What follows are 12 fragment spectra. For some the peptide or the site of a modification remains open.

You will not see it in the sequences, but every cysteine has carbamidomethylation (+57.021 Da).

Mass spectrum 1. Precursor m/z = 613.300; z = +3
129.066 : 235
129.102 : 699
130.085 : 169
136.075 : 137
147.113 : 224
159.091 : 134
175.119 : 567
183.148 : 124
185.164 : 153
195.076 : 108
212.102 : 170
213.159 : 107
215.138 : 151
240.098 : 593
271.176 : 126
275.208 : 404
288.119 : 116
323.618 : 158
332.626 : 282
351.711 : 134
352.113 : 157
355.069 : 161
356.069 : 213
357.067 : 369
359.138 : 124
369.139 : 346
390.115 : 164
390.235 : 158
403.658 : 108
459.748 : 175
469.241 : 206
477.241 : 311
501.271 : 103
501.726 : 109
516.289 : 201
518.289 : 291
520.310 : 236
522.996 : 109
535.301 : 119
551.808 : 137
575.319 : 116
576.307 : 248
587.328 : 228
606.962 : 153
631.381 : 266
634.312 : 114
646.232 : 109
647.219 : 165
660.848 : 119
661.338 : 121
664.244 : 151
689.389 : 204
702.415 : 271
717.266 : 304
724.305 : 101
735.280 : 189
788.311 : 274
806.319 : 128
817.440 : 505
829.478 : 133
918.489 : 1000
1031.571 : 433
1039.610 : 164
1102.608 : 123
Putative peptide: QQEMM[Oxidation]AALTDAIQDKK picked at isotope +1
Confidence: 90%
Alternative assignments: QQEM[Oxidation]MAALTDAIQDKK picked at isotope +1, 10%
Too few site-determining ions to place the modification firmly.
Bond coverage: 12 of 15
Observed mass: 1836.878 Da (M+1 peak)
Annotation for the leading candidate: 129.102 y_1-H2O; 130.085 y_1-NH3; 147.113 y_1; 215.138 internal LT; 240.098 b_2-NH3; 275.208 y_2; 288.119 internal TDA; 351.711 y_6++; 369.139 b_3-NH3; 390.235 y_3; 459.748 y_8++; 501.271 y_4-NH3; 516.289 y_9++; 518.289 y_4; 551.808 y_10++; 587.328 y_11++; 606.962 p-H2O+++; 631.381 y_5; 646.232 b_5-H2O; 647.219 b_5-NH3; 660.848 y_12++; 664.244 b_5; 702.415 y_6; 717.266 b_6-H2O; 735.280 b_6; 788.311 b_7-H2O; 806.319 b_7; 817.440 y_7; 918.489 y_8; 1031.571 y_9; 1102.608 y_10

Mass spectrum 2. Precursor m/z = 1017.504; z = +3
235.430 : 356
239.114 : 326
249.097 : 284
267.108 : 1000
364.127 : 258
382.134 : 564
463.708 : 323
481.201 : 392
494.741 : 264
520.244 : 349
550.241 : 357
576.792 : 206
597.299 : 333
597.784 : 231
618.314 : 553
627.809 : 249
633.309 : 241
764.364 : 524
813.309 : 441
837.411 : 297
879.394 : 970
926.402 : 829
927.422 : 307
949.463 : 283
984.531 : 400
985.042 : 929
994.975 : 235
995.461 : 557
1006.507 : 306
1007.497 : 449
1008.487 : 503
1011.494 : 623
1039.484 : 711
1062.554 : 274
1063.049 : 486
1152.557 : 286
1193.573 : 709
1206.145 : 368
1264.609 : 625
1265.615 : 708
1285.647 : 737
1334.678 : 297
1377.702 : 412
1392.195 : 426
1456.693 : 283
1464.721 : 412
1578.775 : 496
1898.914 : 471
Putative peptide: HEDVCTALLITAFNSLAWKDTLSCQR picked at isotope +1
Confidence: 99%
Bond coverage: 17 of 25
Observed mass: 3049.490 Da (M+1 peak)
Annotation: 239.114 a_2; 249.097 b_2-H2O; 267.108 b_2; 364.127 b_3-H2O; 382.134 b_3; 463.708 b_8++; 481.201 b_4; 520.244 b_9++; 550.241 y_4; 576.792 b_10++; 597.299 y_9++; 618.314 b_11-H2O++; 764.364 y_6; 813.309 b_7; 879.394 y_7; 926.402 b_8; 949.463 y_16++; 1007.497 y_8; 1008.487 y_8 isotope; 1011.494 p-NH3+++; 1039.484 b_9; 1062.554 y_18++; 1063.049 y_18++ isotope; 1152.557 b_10; 1193.573 y_9; 1264.609 y_10; 1265.615 y_10 isotope; 1285.647 b_23-NH3++; 1334.678 y_23++; 1377.702 y_11; 1392.195 y_24++; 1456.693 y_25++; 1464.721 y_12; 1578.775 y_13

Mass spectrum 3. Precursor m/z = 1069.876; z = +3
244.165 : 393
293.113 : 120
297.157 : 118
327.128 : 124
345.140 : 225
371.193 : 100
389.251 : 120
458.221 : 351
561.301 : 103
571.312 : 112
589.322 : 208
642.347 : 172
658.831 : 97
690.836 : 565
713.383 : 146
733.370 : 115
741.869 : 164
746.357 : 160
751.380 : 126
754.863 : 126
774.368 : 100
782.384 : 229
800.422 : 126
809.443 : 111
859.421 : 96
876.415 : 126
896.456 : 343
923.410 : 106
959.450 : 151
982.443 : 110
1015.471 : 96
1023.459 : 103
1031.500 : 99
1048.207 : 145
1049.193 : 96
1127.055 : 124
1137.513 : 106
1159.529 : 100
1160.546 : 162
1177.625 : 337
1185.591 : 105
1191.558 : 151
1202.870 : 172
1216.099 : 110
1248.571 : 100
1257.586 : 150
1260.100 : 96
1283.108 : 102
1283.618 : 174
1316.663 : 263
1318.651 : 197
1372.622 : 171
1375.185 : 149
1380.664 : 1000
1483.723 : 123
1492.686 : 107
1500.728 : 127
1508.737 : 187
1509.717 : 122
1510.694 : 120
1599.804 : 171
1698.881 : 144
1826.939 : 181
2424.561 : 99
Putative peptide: NTEILAALKENSSEVVQPFLM[Oxidation]GCGTKEPK picked at isotope +1
Confidence: 99%
Bond coverage: 14 of 28
Observed mass: 3206.606 Da (M+1 peak)
Annotation: 244.165 y_2; 327.128 b_3-H2O; 345.140 b_3; 458.221 b_4; 571.312 b_5; 642.347 b_6; 658.831 y_12-CH4SO++; 690.836 y_12++; 713.383 b_7; 741.869 b_14-H2O++; 746.357 y_13-NH3++; 754.863 y_13++; 800.422 b_15++; 809.443 b_8-NH3; 859.421 y_8-NH3; 876.415 y_8; 959.450 y_9-CH4SO; 1023.459 y_9; 1048.207 p-CH4SO+++; 1127.055 y_20++; 1185.591 b_22-H2O++; 1283.108 y_23++; 1283.618 y_11; 1316.663 y_12-CH4SO; 1318.651 y_24++; 1375.185 y_25++; 1380.664 y_12; 1483.723 b_14-NH3; 1500.728 b_14; 1508.737 y_13; 1509.717 y_13 isotope; 1599.804 b_15; 1698.881 b_16; 1826.939 b_17

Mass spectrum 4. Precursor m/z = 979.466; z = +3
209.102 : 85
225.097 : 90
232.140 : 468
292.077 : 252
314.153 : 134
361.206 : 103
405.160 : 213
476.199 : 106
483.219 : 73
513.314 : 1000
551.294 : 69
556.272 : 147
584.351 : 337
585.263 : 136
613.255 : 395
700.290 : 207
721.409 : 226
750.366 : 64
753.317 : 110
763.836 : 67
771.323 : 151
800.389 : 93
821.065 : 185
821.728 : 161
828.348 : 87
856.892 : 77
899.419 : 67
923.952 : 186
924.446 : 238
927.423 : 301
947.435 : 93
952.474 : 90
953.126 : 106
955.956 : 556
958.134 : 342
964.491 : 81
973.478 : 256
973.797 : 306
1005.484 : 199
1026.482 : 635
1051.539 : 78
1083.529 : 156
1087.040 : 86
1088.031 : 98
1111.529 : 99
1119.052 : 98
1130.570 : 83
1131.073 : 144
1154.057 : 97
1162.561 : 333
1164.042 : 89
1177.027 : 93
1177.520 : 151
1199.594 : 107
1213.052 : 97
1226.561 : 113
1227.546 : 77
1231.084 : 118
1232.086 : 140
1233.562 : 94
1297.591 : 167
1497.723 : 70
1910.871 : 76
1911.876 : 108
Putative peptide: MCLAHSAGVVPTSQSLADM[Oxidation]QDHAPAIGR
Confidence: 99%
Bond coverage: 19 of 27
Observed mass: 2935.376 Da
Annotation: 209.102 internal AH; 225.097 internal HS; 232.140 y_2; 292.077 b_2; 361.206 y_7++; 405.160 b_3; 476.199 b_4; 513.314 y_5; 556.272 y_10++; 584.351 y_6; 585.263 a_5; 613.255 b_5; 700.290 b_6; 721.409 y_7; 753.317 b_7-H2O; 771.323 b_7; 828.348 b_8; 856.892 y_16++; 899.419 a_9; 923.952 y_18-CH4SO++; 924.446 y_18-CH4SO++ isotope; 927.423 b_9; 955.956 y_18++; 958.134 p-CH4SO+++; 964.491 y_9; 973.478 y_19-CH4SO++; 973.797 p-NH3+++; 1005.484 y_19++; 1026.482 b_10; 1051.539 y_21-CH4SO++; 1083.529 y_21++; 1087.040 y_22-CH4SO++; 1111.529 y_10; 1119.052 y_22++; 1130.570 y_23-CH4SO++; 1131.073 y_23-CH4SO++ isotope; 1154.057 y_23-NH3++; 1162.561 y_23++; 1177.027 b_22++; 1177.520 b_22++ isotope; 1226.561 y_11; 1227.546 y_11 isotope; 1231.084 y_24++; 1297.591 y_12; 1497.723 y_14; 1910.871 y_18; 1911.876 y_18 isotope

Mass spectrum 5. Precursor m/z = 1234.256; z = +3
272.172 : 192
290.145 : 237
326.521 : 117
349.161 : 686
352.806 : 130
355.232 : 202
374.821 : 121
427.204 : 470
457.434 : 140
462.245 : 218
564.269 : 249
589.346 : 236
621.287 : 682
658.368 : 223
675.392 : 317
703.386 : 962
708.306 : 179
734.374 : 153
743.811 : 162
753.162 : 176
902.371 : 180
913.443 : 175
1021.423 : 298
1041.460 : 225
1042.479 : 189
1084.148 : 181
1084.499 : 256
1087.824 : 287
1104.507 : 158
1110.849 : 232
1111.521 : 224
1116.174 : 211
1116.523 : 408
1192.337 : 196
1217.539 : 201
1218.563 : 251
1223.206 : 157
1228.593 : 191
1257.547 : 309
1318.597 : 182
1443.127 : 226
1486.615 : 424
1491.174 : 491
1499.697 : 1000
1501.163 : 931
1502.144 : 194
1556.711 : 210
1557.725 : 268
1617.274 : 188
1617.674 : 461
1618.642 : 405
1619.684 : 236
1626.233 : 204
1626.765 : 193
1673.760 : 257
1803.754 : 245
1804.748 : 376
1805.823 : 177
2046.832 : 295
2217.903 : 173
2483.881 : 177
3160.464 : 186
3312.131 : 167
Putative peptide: none found
Observed mass: 3699.746 Da

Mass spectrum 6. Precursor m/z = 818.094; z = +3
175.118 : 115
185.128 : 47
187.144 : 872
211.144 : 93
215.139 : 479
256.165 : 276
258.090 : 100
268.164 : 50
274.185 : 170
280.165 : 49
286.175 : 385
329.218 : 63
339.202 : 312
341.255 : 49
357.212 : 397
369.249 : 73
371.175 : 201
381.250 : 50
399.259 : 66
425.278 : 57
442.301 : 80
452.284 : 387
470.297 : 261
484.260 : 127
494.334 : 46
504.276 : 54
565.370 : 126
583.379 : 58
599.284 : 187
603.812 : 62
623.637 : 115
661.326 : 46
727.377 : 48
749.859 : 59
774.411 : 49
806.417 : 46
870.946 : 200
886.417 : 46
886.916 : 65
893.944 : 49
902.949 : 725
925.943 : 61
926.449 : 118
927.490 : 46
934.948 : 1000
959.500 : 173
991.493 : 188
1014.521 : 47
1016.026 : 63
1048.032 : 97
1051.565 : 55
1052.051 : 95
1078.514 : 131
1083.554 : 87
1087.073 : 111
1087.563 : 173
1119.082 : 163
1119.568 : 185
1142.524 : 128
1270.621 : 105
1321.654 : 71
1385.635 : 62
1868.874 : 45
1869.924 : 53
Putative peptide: TIAALLPCLLDKGM[Oxidation]M[Oxidation]STVTEVR picked at isotope +1
Confidence: 99%
Bond coverage: 14 of 21
Observed mass: 2451.260 Da (M+1 peak)
Annotation: 175.118 y_1; 185.128 internal IA; 187.144 a_2; 211.144 internal LP; 215.139 b_2; 256.165 internal IAA; 258.090 internal PC; 268.164 b_3-H2O; 274.185 y_2; 286.175 b_3; 329.218 a_4; 339.202 b_4-H2O; 357.212 b_4; 369.249 internal IAAL; 371.175 internal LPC; 442.301 a_5; 452.284 b_5-H2O; 470.297 b_5; 484.260 internal LLPC; 504.276 y_4; 565.370 b_6-H2O; 583.379 b_6; 599.284 internal PCLLD; 727.377 internal PCLLDK; 749.859 y_13++; 774.411 y_7-NH3; 806.417 y_14++; 886.417 y_15++; 886.916 y_15++ isotope; 902.949 y_16-CH4SO++; 925.943 y_16-H2O++; 926.449 y_16-NH3++; 934.948 y_16++; 959.500 y_17-CH4SO++; 991.493 y_17++; 1016.026 b_19-H2O++; 1048.032 y_18++; 1051.565 y_19-CH4SO++; 1052.051 y_19-CH4SO++ isotope; 1078.514 y_10-CH4SO; 1083.554 y_19++; 1087.073 y_20-CH4SO++; 1087.563 y_20-CH4SO++ isotope; 1119.082 y_20++; 1119.568 y_20++ isotope; 1142.524 y_10; 1270.621 y_11; 1321.654 y_12-CH4SO; 1385.635 y_12; 1868.874 y_16

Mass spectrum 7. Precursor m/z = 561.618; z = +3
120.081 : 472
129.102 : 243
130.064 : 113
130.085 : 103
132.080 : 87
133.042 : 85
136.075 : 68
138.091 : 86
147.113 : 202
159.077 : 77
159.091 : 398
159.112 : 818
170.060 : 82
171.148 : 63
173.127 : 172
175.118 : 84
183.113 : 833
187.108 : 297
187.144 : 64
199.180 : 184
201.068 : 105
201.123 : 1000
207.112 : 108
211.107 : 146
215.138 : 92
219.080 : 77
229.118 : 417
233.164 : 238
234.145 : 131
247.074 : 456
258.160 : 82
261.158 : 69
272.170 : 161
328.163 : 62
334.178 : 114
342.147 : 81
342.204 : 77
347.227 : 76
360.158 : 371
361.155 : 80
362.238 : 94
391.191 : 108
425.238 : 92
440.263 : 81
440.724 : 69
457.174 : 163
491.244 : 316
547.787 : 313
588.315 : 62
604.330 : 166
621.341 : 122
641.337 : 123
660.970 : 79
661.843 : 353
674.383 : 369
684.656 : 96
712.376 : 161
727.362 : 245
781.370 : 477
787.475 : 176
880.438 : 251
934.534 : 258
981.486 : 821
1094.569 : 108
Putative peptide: EVMDLITVCCVSKK picked at isotope +1
Confidence: 99%
Bond coverage: 10 of 13
Observed mass: 1681.832 Da (M+1 peak)
Annotation: 129.102 y_1-H2O; 130.085 y_1-NH3; 133.042 C(cam) immonium; 147.113 y_1; 159.112 internal VS-CO; 187.108 internal VS; 187.144 internal IT-CO; 201.123 a_2; 211.107 b_2-H2O; 215.138 internal IT; 219.080 internal MD-CO; 229.118 b_2; 247.074 internal MD; 342.147 b_3-H2O; 342.204 internal DLI; 360.158 b_3; 361.155 internal TVC; 362.238 y_3; 391.191 y_6++; 440.724 y_7++; 457.174 b_4-H2O; 491.244 y_8++; 547.787 y_9++; 604.330 y_10++; 621.341 y_5; 661.843 y_11++; 727.362 y_12++; 781.370 y_6; 880.438 y_7; 981.486 y_8; 1094.569 y_9

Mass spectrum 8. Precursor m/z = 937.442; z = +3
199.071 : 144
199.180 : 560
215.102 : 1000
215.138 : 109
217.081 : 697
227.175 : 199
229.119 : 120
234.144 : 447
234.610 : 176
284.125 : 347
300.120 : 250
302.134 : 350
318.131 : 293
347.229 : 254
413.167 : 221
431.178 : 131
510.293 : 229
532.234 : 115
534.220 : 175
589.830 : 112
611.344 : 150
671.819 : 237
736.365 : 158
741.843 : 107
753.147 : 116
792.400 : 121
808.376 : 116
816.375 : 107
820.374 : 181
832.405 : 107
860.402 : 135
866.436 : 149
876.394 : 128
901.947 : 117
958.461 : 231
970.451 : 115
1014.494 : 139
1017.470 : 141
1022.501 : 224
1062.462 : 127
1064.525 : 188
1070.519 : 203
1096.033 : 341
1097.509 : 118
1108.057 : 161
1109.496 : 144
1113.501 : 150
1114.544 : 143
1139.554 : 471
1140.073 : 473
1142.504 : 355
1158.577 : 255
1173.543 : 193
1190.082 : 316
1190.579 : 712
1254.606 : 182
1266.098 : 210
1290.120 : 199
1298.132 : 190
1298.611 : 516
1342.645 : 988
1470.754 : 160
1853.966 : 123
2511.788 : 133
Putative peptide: DVSETSFQNAM[Oxidation]LKPMCETLTYISK picked at isotope +1
Confidence: 99%
Bond coverage: 15 of 23
Observed mass: 2809.304 Da (M+1 peak)
Annotation: 199.071 internal SE-H2O; 215.102 b_2; 215.138 internal TL; 217.081 internal SE; 234.144 y_2; 284.125 b_3-H2O; 300.120 internal SET-H2O; 302.134 b_3; 318.131 internal SET; 347.229 y_3; 413.167 b_4-H2O; 431.178 b_4; 510.293 y_4; 532.234 b_5; 611.344 y_5; 671.819 y_11++; 792.400 y_13++; 876.394 b_8-H2O; 958.461 y_16++; 1022.501 y_17++; 1062.462 b_10-NH3; 1096.033 y_18++; 1097.509 y_9-NH3; 1114.544 y_9; 1139.554 y_19++; 1140.073 y_19++ isotope; 1190.082 y_20++; 1190.579 y_20++ isotope; 1254.606 y_21++; 1266.098 y_22-CH4SO++; 1298.132 y_22++; 1342.645 y_11; 1470.754 y_12

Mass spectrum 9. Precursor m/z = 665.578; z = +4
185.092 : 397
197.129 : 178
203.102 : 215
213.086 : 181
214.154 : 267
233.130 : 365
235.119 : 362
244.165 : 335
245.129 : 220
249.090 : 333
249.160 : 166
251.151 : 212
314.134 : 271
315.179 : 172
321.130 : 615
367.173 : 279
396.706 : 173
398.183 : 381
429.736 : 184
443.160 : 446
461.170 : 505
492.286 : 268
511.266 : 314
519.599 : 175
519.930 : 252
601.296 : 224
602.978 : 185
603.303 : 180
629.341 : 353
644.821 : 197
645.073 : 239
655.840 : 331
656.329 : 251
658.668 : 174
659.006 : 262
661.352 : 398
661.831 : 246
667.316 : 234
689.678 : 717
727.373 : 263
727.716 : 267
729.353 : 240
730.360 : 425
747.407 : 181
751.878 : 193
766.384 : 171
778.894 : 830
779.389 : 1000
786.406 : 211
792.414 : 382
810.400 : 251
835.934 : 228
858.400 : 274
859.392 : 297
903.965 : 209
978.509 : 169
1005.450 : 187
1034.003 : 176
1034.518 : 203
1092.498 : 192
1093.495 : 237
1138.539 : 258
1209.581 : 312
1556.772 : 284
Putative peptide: ETTM[Oxidation]LPYHIPHLACSVYHMTLK picked at isotope +1
Confidence: 99%
Bond coverage: 12 of 21
Observed mass: 2658.283 Da (M+1 peak)
Annotation: 203.102 a_2; 213.086 b_2-H2O; 314.134 b_3-H2O; 315.179 y_5++; 396.706 y_6++; 398.183 internal PYH; 461.170 b_4-H2O; 492.286 y_4; 511.266 internal LPYH; 519.599 y_13+++; 519.930 y_13+++ isotope; 602.978 y_15+++; 603.303 y_15+++ isotope; 629.341 y_5; 661.831 y_11++; 689.678 y_17+++; 727.373 y_18+++; 727.716 y_18+++ isotope; 730.360 y_12++; 751.878 b_13-H2O++; 778.894 y_13++; 779.389 y_13++ isotope; 792.414 y_6; 903.965 y_15++; 978.509 y_8; 1034.003 y_17++; 1034.518 y_17++ isotope; 1138.539 y_9; 1209.581 y_10; 1556.772 y_13

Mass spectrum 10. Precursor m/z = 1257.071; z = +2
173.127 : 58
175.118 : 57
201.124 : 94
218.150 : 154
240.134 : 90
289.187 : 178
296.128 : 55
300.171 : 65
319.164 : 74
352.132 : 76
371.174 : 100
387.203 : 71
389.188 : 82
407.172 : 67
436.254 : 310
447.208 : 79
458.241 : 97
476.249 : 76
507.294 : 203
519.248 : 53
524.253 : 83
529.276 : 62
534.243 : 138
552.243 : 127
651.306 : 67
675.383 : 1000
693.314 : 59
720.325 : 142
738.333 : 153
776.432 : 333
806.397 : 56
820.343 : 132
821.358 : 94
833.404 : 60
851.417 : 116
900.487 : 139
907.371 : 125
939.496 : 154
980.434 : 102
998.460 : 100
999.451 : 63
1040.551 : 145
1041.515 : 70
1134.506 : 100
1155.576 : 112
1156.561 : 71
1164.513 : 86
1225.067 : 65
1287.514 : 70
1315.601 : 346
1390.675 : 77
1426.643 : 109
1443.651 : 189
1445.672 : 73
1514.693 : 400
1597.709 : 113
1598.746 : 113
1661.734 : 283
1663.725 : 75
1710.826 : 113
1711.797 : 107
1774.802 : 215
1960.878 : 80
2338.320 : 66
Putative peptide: SLMGYWLM[Oxidation]AQCDTYTPAAFAAK picked at isotope +1
Confidence: 99%
Bond coverage: 17 of 21
Observed mass: 2512.127 Da (M+1 peak)
Annotation: 173.127 a_2; 201.124 b_2; 218.150 y_2; 240.134 internal PAA; 289.187 y_3; 300.171 internal WL; 352.132 internal MGY; 371.174 b_4-H2O; 387.203 internal PAAF; 389.188 b_4; 407.172 internal GYW; 436.254 y_4; 447.208 internal WLM[Oxidation]; 458.241 internal PAAFA; 507.294 y_5; 524.253 a_5; 529.276 internal PAAFAA; 534.243 b_5-H2O; 552.243 b_5; 675.383 y_7; 720.325 b_6-H2O; 738.333 b_6; 776.432 y_8; 833.404 b_7-H2O; 851.417 b_7; 939.496 y_9; 980.434 b_8-H2O; 998.460 b_8; 999.451 b_8 isotope; 1040.551 y_10; 1155.576 y_11; 1156.561 y_11 isotope; 1315.601 y_12; 1426.643 y_13-NH3; 1443.651 y_13; 1514.693 y_14; 1661.734 y_15; 1710.826 y_16-CH4SO; 1774.802 y_16; 1960.878 y_17

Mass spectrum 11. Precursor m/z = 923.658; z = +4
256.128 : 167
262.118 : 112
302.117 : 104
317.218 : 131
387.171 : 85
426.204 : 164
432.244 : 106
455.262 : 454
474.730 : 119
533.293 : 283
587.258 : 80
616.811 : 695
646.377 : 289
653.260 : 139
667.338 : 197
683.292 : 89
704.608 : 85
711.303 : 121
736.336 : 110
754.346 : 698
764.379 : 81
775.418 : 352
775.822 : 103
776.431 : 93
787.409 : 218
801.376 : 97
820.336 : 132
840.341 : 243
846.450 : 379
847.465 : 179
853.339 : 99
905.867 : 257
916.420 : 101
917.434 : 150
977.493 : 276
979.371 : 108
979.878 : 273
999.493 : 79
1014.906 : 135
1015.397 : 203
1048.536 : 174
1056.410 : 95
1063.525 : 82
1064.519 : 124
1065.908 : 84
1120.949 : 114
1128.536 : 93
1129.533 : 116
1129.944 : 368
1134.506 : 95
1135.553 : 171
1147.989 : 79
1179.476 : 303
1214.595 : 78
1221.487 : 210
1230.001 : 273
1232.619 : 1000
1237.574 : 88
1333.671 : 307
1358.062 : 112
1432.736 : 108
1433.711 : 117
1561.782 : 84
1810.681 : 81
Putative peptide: KGADHSSAPPADGDDEEMM[Oxidation]ATEVTPSAMAELTDLGK picked at isotope +1
Confidence: 95%
Bond coverage: 23 of 35
Observed mass: 3690.603 Da (M+1 peak)
Annotation: 256.128 internal SAP; 317.218 y_3; 387.171 internal PSAM; 426.204 b_9++; 432.244 y_4; 474.730 b_10++; 533.293 y_5; 587.258 b_13-H2O++; 616.811 y_12++; 646.377 y_6; 653.260 b_19+++; 667.338 y_13++; 711.303 b_15++; 736.336 b_8-H2O; 754.346 b_8; 775.418 y_7; 775.822 b_16++; 776.431 y_7 isotope; 820.336 b_24+++; 840.341 b_17++; 846.450 y_8; 847.465 y_8 isotope; 905.867 b_18++; 977.493 y_9; 979.371 b_19++; 979.878 b_19++ isotope; 1014.906 b_20++; 1015.397 b_20++ isotope; 1048.536 y_10; 1056.410 b_21-H2O++; 1120.949 b_22-H2O++; 1129.944 b_22++; 1134.506 b_12; 1135.553 y_11; 1179.476 b_23++; 1214.595 y_12-H2O; 1221.487 b_24-NH3++; 1230.001 b_24++; 1232.619 y_12; 1333.671 y_13; 1432.736 y_14; 1561.782 y_15

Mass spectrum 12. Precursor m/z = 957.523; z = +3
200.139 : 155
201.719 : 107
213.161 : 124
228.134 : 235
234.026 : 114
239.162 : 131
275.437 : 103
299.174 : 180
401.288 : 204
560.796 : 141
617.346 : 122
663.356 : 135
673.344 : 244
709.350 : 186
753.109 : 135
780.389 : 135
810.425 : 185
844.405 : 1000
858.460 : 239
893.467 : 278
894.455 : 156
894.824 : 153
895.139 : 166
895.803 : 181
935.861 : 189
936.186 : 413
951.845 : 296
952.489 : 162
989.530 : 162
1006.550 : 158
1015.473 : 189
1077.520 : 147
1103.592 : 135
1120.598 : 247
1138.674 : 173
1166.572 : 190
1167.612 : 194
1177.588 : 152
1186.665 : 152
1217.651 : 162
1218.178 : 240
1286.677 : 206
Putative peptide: AVQHCLALLNLTLQKENLFM[Oxidation]DLLR picked at isotope +1
Confidence: 98%
Bond coverage: 12 of 23
Observed mass: 2869.547 Da (M+1 peak)
Annotation: 299.174 b_3; 401.288 y_3; 560.796 b_10++; 617.346 b_11++; 663.356 y_5; 709.350 b_6; 780.389 b_7; 810.425 y_6; 893.467 b_8; 935.861 p-CH4SO+++; 936.186 p-CH4SO+++ isotope; 989.530 b_9-NH3; 1006.550 b_9; 1103.592 b_10-NH3; 1120.598 b_10; 1166.572 y_9; 1217.651 y_20++

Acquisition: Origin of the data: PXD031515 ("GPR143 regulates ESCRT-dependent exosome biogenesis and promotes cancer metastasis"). The sample was taken from Homo sapiens. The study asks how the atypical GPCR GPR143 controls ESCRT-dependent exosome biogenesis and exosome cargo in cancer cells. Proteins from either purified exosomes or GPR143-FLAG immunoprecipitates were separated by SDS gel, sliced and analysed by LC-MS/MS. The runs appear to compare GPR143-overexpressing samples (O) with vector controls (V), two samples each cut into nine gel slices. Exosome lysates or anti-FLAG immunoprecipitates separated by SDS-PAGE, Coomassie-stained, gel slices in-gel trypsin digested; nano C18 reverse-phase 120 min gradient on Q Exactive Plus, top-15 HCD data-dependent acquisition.